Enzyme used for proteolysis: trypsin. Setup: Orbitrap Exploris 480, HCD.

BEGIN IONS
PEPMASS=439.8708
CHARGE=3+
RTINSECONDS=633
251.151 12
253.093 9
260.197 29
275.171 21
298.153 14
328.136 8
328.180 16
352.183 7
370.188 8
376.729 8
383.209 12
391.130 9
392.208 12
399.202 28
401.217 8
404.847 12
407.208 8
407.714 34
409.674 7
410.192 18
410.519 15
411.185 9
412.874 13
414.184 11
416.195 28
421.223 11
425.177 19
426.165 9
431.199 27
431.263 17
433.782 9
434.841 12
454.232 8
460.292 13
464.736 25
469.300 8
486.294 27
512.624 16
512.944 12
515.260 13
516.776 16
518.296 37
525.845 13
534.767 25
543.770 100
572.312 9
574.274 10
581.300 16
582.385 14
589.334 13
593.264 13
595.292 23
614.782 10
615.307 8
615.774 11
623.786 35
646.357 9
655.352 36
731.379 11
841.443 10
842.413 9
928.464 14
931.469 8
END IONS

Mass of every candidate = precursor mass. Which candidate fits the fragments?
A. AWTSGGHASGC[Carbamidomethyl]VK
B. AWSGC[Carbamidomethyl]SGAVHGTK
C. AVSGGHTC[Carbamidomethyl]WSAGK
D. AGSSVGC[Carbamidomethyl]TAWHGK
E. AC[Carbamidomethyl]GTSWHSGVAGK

Select E (AC[Carbamidomethyl]GTSWHSGVAGK). Count of matched b and y ions: 1 for A, 1 for B, 2 for C, 1 for D and 12 for E.

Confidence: very high
Annotation:
y3+ 275.171
y5+ 431.263
y6+ 518.296
y7+ 655.352
y7++ 328.180
y8+ 841.443
y8++ 421.223
y9+ 928.464
y9++ 464.736
y10++ 515.260
y11++ 543.770
y12++ 623.786
y12+++ 416.195
y11-H2O++ 534.767
y12-H2O++ 614.782